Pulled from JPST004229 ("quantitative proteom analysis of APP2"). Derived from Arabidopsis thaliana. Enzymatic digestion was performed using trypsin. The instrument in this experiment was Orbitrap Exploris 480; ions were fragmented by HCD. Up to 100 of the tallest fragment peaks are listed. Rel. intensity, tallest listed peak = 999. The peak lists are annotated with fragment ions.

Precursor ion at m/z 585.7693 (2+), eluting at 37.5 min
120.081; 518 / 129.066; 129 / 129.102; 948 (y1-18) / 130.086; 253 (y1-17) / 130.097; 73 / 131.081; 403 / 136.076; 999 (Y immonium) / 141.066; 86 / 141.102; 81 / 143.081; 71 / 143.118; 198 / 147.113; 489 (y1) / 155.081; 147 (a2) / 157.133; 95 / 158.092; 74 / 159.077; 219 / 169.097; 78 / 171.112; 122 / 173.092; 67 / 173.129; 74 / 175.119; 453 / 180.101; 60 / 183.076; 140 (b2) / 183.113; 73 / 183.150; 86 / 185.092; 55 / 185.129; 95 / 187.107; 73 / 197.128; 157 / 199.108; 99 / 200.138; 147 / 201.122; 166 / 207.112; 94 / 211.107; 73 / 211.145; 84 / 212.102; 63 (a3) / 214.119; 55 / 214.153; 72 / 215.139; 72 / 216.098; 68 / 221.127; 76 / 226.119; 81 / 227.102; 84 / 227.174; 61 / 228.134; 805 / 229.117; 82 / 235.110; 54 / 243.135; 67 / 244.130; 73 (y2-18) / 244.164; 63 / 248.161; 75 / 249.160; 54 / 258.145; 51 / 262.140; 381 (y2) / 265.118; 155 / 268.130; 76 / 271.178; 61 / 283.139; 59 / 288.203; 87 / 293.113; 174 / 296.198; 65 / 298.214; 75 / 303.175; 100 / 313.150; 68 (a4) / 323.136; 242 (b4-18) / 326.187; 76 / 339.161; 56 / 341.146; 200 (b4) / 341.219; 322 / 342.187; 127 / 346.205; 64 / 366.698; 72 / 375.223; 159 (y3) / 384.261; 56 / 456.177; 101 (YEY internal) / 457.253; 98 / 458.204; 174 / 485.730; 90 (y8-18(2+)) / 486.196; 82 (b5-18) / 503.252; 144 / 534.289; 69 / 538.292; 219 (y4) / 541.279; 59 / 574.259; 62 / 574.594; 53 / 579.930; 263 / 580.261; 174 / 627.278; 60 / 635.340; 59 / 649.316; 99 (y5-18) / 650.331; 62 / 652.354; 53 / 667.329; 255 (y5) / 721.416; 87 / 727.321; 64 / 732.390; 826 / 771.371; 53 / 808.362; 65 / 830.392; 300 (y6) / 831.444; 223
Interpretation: [Gln->pyro-Glu]-QAGTYEYLDK (near certain)
Calculated mass: 1169.5241 Da; Precursor mass error: -0.0 ppm; Matched intensity: 34%; Cleavages seen: 7 of 9; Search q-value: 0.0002; Neutral mass: 1169.524 Da; Order taken from the database: Q1-A2, G3-T4